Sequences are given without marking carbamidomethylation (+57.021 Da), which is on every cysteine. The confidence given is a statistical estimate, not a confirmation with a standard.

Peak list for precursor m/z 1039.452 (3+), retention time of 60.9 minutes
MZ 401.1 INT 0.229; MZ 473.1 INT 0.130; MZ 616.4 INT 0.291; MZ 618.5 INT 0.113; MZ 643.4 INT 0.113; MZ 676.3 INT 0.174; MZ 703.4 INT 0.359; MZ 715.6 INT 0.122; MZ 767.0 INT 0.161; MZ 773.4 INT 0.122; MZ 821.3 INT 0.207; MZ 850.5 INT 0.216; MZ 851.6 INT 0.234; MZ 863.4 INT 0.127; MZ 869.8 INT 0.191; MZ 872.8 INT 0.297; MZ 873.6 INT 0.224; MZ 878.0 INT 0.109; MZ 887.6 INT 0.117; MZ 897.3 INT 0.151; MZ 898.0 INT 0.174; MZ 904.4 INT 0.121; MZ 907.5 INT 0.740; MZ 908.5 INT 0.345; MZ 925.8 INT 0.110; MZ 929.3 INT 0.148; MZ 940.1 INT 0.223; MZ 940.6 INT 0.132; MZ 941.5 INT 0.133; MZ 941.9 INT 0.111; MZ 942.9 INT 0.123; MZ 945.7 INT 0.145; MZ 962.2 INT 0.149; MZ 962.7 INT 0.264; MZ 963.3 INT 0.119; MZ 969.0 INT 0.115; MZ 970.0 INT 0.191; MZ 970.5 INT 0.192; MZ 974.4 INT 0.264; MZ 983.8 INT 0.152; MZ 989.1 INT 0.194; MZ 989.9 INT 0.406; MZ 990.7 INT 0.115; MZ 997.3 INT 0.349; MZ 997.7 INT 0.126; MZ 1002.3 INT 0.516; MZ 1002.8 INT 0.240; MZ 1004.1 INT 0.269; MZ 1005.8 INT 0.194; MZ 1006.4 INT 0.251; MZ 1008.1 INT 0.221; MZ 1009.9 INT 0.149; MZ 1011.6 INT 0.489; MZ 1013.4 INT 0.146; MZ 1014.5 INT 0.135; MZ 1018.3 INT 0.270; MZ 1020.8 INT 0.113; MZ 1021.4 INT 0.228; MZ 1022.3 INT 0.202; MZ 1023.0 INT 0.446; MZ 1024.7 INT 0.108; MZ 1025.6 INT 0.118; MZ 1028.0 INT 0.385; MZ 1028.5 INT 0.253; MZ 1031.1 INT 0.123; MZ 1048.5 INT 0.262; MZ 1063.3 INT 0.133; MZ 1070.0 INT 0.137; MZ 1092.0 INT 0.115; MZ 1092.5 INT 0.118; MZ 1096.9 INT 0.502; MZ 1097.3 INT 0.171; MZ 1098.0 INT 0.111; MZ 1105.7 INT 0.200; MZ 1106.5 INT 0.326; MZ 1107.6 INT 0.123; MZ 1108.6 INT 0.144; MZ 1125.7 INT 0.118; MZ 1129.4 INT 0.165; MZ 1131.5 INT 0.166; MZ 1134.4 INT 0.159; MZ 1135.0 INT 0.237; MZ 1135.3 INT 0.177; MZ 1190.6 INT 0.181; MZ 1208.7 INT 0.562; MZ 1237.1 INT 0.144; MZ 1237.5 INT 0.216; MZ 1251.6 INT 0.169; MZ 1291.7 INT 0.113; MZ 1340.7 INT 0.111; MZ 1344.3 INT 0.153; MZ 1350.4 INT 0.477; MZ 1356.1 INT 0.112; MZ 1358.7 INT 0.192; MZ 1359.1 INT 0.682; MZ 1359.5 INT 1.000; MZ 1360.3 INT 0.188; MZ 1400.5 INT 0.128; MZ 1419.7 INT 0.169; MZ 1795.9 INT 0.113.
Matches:
1) DNNFDSFSRFDSFNTSEAGAGFSSQPER (90%)
Chemical formula: C133H186N38O50
Theoretical neutral mass: 3115.3180 Da
Explained intensity: 18%
Measured neutral mass: 3115.334 Da
What each peak is:
907.5,y8
703.4,y6
908.5,y8+i
1106.5,y11
616.4,y5
401.1,y3
850.5,y7
1105.7,b20^2
1358.7,b25^2
676.3,b6-NH3
898.0,b15^2
1070.0,b19^2
941.5,b16^2
473.1,b4-H2O
1107.6,y11+i
618.5,y12^2

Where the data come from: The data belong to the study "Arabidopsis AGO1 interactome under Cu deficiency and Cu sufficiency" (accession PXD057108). Sample origin: Arabidopsis thaliana. Sample details: strain: Col-0; material: seedlings; time: 12 days growth; extract: Strep-Tactin affinity purification of TST-AGO1 complexes. Protein cleavage by trypsin. Instrument: Orbitrap Fusion; fragmentation: CID. Fragment masses are of low resolution, good to about 0.5 m/z.